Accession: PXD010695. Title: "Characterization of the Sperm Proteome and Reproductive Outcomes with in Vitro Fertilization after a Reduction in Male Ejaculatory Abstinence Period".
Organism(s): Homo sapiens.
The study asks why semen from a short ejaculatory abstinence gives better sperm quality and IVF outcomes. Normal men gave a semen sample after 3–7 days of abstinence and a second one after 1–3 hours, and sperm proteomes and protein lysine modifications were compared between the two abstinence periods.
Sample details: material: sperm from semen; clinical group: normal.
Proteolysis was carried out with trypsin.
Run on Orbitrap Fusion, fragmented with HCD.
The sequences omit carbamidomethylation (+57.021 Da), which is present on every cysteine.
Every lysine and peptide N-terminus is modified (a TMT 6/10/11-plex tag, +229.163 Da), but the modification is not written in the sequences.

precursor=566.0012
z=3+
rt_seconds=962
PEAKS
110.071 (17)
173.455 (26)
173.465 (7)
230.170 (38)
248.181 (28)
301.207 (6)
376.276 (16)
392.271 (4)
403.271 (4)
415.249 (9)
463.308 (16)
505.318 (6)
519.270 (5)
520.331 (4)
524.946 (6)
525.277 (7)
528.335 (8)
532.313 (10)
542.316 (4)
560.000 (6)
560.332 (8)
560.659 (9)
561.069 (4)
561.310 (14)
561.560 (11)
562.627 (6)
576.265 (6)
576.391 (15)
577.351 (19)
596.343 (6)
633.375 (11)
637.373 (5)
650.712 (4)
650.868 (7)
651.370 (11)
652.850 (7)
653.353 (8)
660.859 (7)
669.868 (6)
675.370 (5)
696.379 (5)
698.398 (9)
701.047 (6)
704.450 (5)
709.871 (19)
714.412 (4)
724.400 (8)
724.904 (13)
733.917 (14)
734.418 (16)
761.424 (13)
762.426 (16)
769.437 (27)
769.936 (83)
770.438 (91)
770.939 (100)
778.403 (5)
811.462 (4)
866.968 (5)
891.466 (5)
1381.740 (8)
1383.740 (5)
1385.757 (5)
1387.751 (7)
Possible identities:
#1 AFKEEQEK, probability 0.90
Molecular formula: C68[13C]12H129N14[15N]3O22 | Calculated mass: 1694.9812 Da | Precursor mass error: +0.4 ppm | Explained intensity: 17% | Bond coverage: 6 of 7 | Protein's organism: Homo sapiens | Measured neutral mass: 1694.982 Da
Peaks accounted for:
m/z 376.276: y1 +K
m/z 505.318: y2 +E
m/z 633.375: y3 +Q
m/z 762.426: y4 +E
m/z 891.466: y5 +E
m/z 698.398: y7^2 +FK
m/z 301.207: b1 +A
m/z 403.271: b3^2 +FK
m/z 532.313: b5^2 +EE
m/z 596.343: b6^2 +Q
m/z 660.859: b7^2 +E
m/z 560.000: precursor-H2O^3
m/z 230.170: cleaved tag
m/z 560.332: precursor-H2O^3 13C